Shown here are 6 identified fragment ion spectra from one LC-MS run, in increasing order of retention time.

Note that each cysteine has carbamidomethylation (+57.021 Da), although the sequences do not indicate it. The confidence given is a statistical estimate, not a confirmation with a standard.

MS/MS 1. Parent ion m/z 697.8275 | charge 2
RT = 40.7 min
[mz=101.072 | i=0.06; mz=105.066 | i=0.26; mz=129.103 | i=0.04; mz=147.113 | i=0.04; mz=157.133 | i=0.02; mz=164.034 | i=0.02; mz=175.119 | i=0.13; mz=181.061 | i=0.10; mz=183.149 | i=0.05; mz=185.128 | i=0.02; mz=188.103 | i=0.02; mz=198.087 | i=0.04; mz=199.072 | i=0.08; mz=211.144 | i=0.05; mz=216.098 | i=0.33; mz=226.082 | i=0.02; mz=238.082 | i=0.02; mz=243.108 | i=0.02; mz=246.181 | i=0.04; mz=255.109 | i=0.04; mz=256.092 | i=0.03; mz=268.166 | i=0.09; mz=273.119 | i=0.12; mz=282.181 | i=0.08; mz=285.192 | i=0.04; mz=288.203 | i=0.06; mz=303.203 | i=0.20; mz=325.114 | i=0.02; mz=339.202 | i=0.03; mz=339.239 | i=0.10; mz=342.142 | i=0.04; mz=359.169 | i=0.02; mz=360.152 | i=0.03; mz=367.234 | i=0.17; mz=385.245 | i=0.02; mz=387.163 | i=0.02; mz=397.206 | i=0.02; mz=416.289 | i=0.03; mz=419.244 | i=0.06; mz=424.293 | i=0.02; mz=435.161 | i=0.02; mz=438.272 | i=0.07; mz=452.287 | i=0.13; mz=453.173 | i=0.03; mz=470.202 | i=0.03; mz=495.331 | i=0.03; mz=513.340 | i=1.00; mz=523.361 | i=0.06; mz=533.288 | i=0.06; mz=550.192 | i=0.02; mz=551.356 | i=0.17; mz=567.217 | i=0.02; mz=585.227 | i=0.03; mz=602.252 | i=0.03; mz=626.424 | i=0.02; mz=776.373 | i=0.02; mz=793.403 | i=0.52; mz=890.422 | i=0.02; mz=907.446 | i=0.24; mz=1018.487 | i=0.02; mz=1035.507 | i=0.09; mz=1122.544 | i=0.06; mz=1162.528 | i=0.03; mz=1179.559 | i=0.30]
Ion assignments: y1 +R 175.119, y2 +I 288.203, y3 +M 419.244, y4 +N 533.288, y6 +PY 793.403, y6^2 397.206, y7 +N 907.446, y8 +Q 1035.507, y9 +S 1122.544, y10 +G 1179.559, b2 +SQ 216.098, b3 +G 273.119, b4 +S 360.152, b6 +QN 602.252, y6-NH3 776.373, y7-NH3 890.422, y8-NH3 1018.487, y10-NH3 1162.528, b2-H2O 198.087, b2-NH3 199.072, b3-H2O 255.109, b3-NH3 256.092, b4-H2O 342.142, b5-H2O 470.202, b6-NH3 585.227, a2 188.103, internal QN 243.108, internal GSQN 387.163, immonium Q 101.072
Possible identities:
1) SQGSQNPYNMIR (0.99)
Modifications: none | Share of listed intensity explained: 45% | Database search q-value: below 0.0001

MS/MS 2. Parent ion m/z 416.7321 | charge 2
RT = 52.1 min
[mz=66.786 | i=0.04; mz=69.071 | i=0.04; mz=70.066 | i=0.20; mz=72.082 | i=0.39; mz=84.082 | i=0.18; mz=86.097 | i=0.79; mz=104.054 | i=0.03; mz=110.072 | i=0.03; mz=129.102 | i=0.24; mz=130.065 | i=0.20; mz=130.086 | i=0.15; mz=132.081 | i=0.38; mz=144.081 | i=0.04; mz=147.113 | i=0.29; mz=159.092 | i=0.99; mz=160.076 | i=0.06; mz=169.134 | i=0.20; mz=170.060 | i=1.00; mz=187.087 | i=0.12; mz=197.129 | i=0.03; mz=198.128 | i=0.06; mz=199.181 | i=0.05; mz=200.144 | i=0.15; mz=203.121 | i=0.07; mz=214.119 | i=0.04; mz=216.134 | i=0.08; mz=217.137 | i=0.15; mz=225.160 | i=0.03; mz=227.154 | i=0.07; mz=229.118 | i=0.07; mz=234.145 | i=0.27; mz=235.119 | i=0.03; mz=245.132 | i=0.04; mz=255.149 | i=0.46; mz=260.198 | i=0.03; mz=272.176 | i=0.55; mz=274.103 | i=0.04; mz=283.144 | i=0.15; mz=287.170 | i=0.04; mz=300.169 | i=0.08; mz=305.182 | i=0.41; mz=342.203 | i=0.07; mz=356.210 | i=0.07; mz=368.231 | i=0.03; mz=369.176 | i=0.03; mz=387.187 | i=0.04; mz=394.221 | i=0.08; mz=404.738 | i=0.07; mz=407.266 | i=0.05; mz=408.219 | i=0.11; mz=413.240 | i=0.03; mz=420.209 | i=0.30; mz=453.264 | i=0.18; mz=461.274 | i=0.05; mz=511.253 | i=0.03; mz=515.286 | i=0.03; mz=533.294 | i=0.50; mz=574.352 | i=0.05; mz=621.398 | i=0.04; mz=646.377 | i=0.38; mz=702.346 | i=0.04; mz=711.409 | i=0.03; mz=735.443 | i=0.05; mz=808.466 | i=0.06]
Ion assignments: y1 +K 147.113, y2 +S 234.145, y3 +A 305.182, y4 +D 420.209, y5 +I 533.294, y6 +L 646.377, b2 +WL 300.169, y1-H2O 129.102, y1-NH3 130.086, y2-H2O 216.134, y3-H2O 287.170, y5-H2O 515.286, a2 272.176, prec-NH3^2 408.219, internal ID 229.118, internal DAS 274.103, internal LID 342.203, internal IDAS 387.187, internal LIDA 413.240, immonium K-NH3 84.082, immonium L/I 86.097, immonium W 159.092
Possible identities:
1) WLIDASK (0.99)
Modifications: none | Share of listed intensity explained: 53% | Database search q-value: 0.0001

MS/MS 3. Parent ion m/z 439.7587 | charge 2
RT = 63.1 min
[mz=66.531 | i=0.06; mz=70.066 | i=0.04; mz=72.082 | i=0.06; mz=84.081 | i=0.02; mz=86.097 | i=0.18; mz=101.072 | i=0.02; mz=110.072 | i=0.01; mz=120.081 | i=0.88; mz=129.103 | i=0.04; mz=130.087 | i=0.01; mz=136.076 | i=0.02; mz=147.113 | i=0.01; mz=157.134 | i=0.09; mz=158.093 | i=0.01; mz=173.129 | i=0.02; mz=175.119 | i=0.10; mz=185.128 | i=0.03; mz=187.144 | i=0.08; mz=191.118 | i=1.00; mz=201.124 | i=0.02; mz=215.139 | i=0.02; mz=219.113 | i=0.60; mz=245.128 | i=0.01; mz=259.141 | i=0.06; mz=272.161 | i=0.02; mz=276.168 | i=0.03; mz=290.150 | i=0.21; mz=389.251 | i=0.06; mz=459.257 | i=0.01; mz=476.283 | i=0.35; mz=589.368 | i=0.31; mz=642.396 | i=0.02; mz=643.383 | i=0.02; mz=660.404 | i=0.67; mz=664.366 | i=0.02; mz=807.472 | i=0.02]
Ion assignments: y1 +R 175.119, y2 +T 276.168, y3 +L 389.251, y4 +S 476.283, y5 +L 589.368, y6 +A 660.404, y7 +F 807.472, b2 +AF 219.113, b3 +A 290.150, y1-NH3 158.093, y2-NH3 259.141, y4-NH3 459.257, y6-H2O 642.396, y6-NH3 643.383, a2 191.118, internal AL-CO 157.134, internal LS-CO 173.129, internal AL 185.128, internal LT-CO 187.144, internal LS 201.124, internal LT 215.139, internal ALS 272.161, immonium L/I 86.097, immonium F 120.081
Possible identities:
1) AFALSLTR (0.99)
Modifications: none | Share of listed intensity explained: 93% | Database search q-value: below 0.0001

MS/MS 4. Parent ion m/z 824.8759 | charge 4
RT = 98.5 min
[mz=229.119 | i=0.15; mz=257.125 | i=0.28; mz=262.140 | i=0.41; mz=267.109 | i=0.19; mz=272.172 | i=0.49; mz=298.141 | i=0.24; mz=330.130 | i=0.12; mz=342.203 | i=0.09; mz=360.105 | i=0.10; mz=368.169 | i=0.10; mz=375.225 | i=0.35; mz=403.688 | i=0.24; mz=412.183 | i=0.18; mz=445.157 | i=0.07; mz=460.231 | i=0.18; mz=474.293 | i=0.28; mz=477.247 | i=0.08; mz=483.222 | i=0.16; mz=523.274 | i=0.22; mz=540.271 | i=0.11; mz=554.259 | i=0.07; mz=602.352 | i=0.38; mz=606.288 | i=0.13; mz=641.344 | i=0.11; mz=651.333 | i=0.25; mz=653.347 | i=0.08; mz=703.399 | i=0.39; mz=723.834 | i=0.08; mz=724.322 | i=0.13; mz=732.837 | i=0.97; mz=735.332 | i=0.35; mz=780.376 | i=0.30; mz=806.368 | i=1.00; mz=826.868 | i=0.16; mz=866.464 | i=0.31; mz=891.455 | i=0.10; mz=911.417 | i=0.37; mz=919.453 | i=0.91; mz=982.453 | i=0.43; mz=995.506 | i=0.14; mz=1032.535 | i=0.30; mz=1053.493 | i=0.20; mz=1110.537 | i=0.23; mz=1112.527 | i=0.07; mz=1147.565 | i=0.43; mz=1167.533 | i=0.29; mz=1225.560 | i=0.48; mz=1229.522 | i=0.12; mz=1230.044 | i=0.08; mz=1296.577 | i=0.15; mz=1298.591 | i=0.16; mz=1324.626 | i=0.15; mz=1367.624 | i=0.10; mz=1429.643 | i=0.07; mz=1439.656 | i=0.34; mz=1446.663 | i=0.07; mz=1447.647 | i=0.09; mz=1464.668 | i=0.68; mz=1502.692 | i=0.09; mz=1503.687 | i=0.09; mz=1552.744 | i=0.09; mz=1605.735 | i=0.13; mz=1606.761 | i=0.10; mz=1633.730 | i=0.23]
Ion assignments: y2 +PR 272.172, y5 +GGH 523.274, y5^2 262.140, y6 +Q 651.333, y7 +E 780.376, y8 +M 911.417, y9 +A 982.453, y10 +A 1053.493, y11 +N 1167.533, y12 +E 1296.577, y13 +A 1367.624, y14 +P 1464.668, y14^2 732.837, y16^2 +GM 826.868, b3 +AQG 257.125, y9-NH3^2 483.222, y14-H2O 1446.663, y14-NH3 1447.647, y14-H2O^2 723.834, y14-NH3^2 724.322, internal PAE 298.141, internal PAEN 412.183, internal PAENAA 554.259
Possible identities:
1) AQGFSVLHPMGWDAFGMPAENAAMEQGGHPR (0.90)
Modifications: none | Share of listed intensity explained: 41% | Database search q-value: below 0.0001
Probably mixed in: HEPIEEAIIDVDDEYTGAVIDK/3 at m/z 824.40, with b2 267.109, y3 375.225, y4 474.293, b4 477.247, y6 602.352, b5 606.288, y7 703.399, b6 735.332, b7 806.368, y8 866.464, b8 919.453, y9 995.506, b9 1032.535, y10 1110.537, b10 1147.565, y11 1225.560, y12 1324.626, y13 1439.656, y14 1552.744, b14 1605.735

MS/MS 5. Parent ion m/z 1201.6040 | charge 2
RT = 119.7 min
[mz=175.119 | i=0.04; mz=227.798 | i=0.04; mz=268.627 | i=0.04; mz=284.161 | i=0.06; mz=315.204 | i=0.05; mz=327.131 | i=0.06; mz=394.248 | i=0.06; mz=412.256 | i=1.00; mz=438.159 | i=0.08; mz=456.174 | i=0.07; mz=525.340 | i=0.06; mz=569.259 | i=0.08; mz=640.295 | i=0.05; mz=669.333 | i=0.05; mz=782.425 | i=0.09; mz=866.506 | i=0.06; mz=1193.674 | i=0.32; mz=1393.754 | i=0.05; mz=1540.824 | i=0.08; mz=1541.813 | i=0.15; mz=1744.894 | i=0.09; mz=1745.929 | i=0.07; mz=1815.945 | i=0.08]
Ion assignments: y3 +PAK 315.204, y4 +P 412.256, y5 +I 525.340, y10 866.506, y13 +PVM 1193.674, y15 +AE 1393.754, y16 +F 1540.824, y19 +AGF 1815.945, y4-H2O 394.248, b5-H2O 456.174, b6-H2O 569.259, b7-H2O 640.295
Possible identities:
1) EGADTIAGFFAEPVMGAGGVIPPAK (0.90)
Modifications: none | Share of listed intensity explained: 71% | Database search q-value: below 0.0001

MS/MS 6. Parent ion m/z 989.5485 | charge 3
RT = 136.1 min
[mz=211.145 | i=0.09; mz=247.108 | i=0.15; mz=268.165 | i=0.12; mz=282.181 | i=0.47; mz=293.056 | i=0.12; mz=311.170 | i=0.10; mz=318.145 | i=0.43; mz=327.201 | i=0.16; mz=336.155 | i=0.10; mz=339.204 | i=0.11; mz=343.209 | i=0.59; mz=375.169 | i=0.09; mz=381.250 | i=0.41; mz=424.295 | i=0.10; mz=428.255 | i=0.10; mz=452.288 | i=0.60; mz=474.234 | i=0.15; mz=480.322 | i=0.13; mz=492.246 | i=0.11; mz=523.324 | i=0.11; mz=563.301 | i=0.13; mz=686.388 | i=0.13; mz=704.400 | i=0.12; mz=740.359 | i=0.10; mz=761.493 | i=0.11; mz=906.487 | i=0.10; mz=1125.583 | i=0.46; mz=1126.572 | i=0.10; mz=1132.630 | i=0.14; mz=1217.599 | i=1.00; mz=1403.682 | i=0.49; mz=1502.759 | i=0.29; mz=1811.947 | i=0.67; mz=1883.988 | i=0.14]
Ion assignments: y3 +PAR 343.209, y7 740.359, y12 1217.599, y13 +W 1403.682, y14 +V 1502.759, y17 +PLV 1811.947, y17^2 906.487, b3 +YTA 336.155, b5 +VG 492.246, b7 +VL 704.400, b2-H2O 247.108, b3-H2O 318.145, b5-H2O 474.234, b7-H2O 686.388, internal LP 211.145, internal VAP 268.165, internal LPA 282.181, internal AVGV 327.201, internal VLPA 381.250, internal PAIVA 452.288
Possible identities:
1) YTAVGVLPAIVAPLVVWPAATHGQPDPAR (0.90)
Modifications: none | Share of listed intensity explained: 77% | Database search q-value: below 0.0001

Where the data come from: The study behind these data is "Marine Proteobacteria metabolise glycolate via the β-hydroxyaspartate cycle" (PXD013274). Sample origin: Paracoccus denitrificans PD1222. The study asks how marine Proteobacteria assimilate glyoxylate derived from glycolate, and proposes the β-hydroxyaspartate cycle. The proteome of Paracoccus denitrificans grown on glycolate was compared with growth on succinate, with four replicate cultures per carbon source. Experimental condition: strain: PD1222; material: cells; time: mid-exponential phase; extract: SDS lysate, tryptic peptides (SP3). The digesting enzyme was trypsin. Data were collected on Q Exactive.